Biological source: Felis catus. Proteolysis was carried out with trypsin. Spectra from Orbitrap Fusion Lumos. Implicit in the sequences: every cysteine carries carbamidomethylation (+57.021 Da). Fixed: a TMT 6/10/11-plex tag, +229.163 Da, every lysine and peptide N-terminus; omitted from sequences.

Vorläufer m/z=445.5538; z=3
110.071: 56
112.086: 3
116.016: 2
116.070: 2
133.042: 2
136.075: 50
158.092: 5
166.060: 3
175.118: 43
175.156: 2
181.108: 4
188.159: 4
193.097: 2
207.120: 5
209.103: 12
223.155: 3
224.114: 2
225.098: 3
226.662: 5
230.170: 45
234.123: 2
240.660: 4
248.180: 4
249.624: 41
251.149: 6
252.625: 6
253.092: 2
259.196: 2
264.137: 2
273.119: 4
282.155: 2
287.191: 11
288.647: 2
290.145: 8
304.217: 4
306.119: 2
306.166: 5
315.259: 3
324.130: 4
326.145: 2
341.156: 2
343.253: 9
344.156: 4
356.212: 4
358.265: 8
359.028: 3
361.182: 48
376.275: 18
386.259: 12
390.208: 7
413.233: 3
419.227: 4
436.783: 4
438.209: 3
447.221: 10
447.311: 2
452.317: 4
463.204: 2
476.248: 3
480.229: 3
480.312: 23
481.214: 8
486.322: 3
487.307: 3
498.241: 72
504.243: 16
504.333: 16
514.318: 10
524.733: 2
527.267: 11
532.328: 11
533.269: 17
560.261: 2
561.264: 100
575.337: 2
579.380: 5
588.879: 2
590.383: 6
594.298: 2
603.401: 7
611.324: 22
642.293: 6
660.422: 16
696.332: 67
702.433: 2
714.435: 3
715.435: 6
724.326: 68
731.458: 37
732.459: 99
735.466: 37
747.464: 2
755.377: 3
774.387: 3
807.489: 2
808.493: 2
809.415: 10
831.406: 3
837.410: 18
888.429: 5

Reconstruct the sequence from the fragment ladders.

Precursor record: m/z 445.5538 | charge 3+ | neutral mass 1333.640 Da.

y ions read from the C-terminal end; the starting point is water plus a proton (19.018):
y1 175.118: +156.100 = R
y2 290.145: +115.027 = D
y3 361.182: +71.037 = A
y4 498.241: +137.059 = H
y5 611.324: +113.083 = L/I
y6 774.387: +163.063 = Y
y7 831.406: +57.019 = G
y8 888.429: +57.023 = G
Subtracting the last y ion from MH+: 446.22 = a mass that would fit C(+57.02) + G, after taking off the terminal +229.16

b ladder (N-terminus first), start = proton (1.007):
b1 287.191: +286.184 = G with the terminal +229.16
b2 447.221: +160.030 = C(+57.02)
b3 504.243: +57.022 = G
b4 561.264: +57.021 = G
b5 724.326: +163.062 = Y
b6 837.410: +113.084 = L/I

The match is GCGGYLHADR (calculated mass 1333.640 Da). The mass differences alone cannot distinguish L from I.

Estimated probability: 99%
Assigned peaks:
175.118	y1+ +R
290.145	y2+ +D
361.182	y3+ +A
498.241	y4+ +H
249.624	y4++
611.324	y5+ +L
306.166	y5++
774.387	y6+ +Y
831.406	y7+ +G
888.429	y8+ +G
524.733	y9++ +C
287.191	b1+ +G
447.221	b2+ +C
504.243	b3+ +G
561.264	b4+ +G
724.326	b5+ +Y
837.410	b6+ +L
158.092	y1-NH3+
273.119	y2-NH3+
344.156	y3-NH3+
480.229	y4-H2O+
481.214	y4-NH3+
594.298	y5-NH3+
259.196	a1+
419.227	a2+
476.248	a3+
533.269	a4+
696.332	a5+
809.415	a6+
181.108	int HA-CO
209.103	int HA
223.155	int LH-CO
251.149	int LH
324.130	int HAD
110.071	H immonium
112.086	R-NH3 immonium
133.042	C(cam) immonium
136.075	Y immonium
230.170	cleaved tag